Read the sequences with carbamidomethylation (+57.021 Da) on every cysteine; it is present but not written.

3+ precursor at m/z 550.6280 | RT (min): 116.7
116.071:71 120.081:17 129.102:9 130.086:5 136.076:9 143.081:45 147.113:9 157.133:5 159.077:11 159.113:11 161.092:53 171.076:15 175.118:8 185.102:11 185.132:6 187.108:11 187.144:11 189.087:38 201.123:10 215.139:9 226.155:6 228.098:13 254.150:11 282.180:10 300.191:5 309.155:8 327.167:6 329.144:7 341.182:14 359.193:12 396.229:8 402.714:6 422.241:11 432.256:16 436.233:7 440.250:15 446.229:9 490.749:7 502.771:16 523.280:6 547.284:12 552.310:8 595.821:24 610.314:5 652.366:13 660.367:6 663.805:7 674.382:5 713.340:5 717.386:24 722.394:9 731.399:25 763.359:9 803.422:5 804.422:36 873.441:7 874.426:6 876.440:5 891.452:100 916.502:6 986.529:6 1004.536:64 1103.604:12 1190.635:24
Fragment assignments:
m/z 129.102: y1-H2O
m/z 130.086: y1-NH3
m/z 147.113: y1
m/z 159.077: int TG
m/z 159.113: int SV-CO
m/z 161.092: a2
m/z 171.076: b2-H2O
m/z 187.108: int SV
m/z 187.144: int TI-CO
m/z 189.087: b2
m/z 201.123: int IS
m/z 215.139: int TI
m/z 228.098: b3-H2O
m/z 282.180: int ISV-H2O
m/z 300.191: int ISV
m/z 329.144: b4-H2O
m/z 359.193: int GTIS
m/z 402.714: y7++
m/z 432.256: y3
m/z 446.229: y8++
m/z 502.771: y9++
m/z 547.284: y4
m/z 552.310: y10++
m/z 595.821: y11++
m/z 652.366: y12++
m/z 660.367: y5
m/z 717.386: y6
m/z 722.394: y14-H2O++
m/z 731.399: y14++
m/z 804.422: y7
m/z 873.441: y8-H2O
m/z 874.426: y8-NH3
m/z 891.452: y8
m/z 986.529: y9-H2O
m/z 1004.536: y9
m/z 1190.635: y11
Best candidate: STGTISVISSGLDREK [high, 99%]
PTMs: none; Molecular formula: C68H120N20O27; Theoretical neutral mass: 1648.8632 Da; Precursor mass error: -0.6 ppm; Species: Homo sapiens; Stretches of unproven order: S1-T2, G3-T4, R14-E15

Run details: Species: Homo sapiens. Experimental condition: material: high-grade serous ovarian tumour tissue; clinical group: high-grade serous ovarian cancer. Proteins were subjected to digestion with trypsin. Fragment ions were generated by HCD.